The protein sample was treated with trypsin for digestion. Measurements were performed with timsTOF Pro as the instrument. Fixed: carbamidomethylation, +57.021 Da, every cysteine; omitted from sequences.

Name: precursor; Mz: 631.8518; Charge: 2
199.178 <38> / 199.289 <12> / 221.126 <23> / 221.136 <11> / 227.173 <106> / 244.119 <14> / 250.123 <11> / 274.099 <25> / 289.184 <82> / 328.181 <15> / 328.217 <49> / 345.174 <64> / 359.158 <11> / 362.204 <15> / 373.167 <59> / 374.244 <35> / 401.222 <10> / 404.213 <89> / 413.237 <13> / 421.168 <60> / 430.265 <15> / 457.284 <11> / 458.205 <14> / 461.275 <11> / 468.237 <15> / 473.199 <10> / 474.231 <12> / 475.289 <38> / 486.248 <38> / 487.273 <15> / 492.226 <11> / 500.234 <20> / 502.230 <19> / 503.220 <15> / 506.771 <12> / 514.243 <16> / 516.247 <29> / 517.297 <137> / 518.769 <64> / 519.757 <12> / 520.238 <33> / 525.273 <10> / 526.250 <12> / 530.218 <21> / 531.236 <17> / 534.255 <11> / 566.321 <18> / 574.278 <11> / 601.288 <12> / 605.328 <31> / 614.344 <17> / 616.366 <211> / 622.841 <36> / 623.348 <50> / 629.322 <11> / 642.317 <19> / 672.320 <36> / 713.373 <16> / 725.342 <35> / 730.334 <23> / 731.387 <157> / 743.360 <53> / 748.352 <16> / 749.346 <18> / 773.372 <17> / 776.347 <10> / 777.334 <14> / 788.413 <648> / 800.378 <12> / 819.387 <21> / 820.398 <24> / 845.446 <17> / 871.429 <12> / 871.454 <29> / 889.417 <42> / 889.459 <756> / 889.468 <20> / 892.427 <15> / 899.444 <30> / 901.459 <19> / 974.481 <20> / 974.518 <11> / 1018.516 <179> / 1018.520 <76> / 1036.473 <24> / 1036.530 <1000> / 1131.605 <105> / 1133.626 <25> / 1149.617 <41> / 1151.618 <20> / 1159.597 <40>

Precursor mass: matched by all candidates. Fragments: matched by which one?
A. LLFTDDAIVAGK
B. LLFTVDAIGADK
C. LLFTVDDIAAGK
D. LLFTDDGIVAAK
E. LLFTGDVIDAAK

LLFTGDVIDAAK, candidate E. Matched ions (b and y): 9 for A, 9 for B, 9 for C, 10 for D and 14 for E.

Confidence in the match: 99%
Labelled peaks: y3 289.184 | y4 404.213 | y5 517.297 | y6 616.366 | y7 731.387 | y8 788.413 | y9 889.459 | y10 1036.530 | y10^2 518.769 | y11 1149.617 | b2 227.173 | b3 374.244 | b4 475.289 | b9 974.518 | y9-18 871.454 | y10-18 1018.520 | y11-18 1131.605 | b4-18 457.284 | b6-18 629.322 | a2 199.178 | parent-18^2 622.841 | int LFT 362.204 | int FTGD 421.168 | parent-18^2 13C 623.348